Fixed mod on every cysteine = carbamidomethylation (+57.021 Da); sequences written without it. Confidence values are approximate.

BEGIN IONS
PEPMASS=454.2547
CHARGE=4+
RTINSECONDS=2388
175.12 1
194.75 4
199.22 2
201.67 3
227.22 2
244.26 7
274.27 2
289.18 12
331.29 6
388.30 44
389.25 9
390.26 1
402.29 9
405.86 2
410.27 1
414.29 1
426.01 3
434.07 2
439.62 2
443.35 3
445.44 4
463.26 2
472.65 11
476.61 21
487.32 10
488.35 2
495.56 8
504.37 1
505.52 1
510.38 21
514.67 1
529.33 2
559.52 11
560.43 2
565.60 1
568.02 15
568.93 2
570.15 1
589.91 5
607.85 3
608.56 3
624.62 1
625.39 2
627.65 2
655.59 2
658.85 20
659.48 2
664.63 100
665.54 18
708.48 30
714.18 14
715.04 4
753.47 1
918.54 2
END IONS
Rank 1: RQEFDEIKAPLVGGVR [99%]
Cleavages seen: 6 of 15
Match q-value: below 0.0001
From protein: Translation initiation factor IF-2 (infB, U1F7V0)
Residues: 381-396
Organism: Cutibacterium granulosum
Neutral mass: 1812.990 Da
Stretches of unproven order: R1-A9, V15-R16
Explained peaks:
  194.75 y4++
  244.26 y5++
  274.27 y2
  331.29 y3
  388.30 y4
  389.25 y4 M+1
  476.61 b12+++
  487.32 y5
  488.35 y5 M+1
  495.56 b13+++
  559.52 b9++
  607.85 b10++
  659.48 b5-NH3
  664.63 b11++
  714.18 b12++

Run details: The sample analysed here came from Cutibacterium granulosum DSM 20700. The digest was prepared with trypsin. Setup: Orbitrap Fusion Lumos, CID. Fragment m/z values are accurate only to about 0.5.